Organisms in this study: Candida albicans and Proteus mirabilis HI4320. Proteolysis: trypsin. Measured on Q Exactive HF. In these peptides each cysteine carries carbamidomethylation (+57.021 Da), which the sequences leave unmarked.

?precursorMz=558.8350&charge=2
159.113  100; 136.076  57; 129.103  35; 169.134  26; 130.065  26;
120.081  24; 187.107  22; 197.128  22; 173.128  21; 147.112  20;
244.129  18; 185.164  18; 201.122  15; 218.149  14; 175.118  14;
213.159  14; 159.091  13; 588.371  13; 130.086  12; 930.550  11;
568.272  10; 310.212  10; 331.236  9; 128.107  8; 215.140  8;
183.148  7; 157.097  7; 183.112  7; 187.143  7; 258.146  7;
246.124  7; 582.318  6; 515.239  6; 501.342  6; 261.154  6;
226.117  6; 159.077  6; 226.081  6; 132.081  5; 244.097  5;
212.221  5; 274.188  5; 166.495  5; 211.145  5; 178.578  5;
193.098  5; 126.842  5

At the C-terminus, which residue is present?
K, lysine.

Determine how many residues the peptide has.
Residue count: 12.

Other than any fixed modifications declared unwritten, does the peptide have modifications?
No, none to report.

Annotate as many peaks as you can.
147.112 → y1
218.149 → y2
331.236 → y3
501.342 → y5
588.371 → y6
930.550 → y10
187.107 → b2
244.129 → b3
129.103 → y1-H2O
130.086 → y1-NH3
201.122 → y2-NH3
226.117 → b3-H2O
159.113 → a2
258.146 → LSG internal

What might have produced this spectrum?
SVGATLSGLIAK (prob. 99%)

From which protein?
Glutamate synthase [NADPH] large chain (gltB, B4EXM7, Proteus mirabilis), residues 1242 to 1253.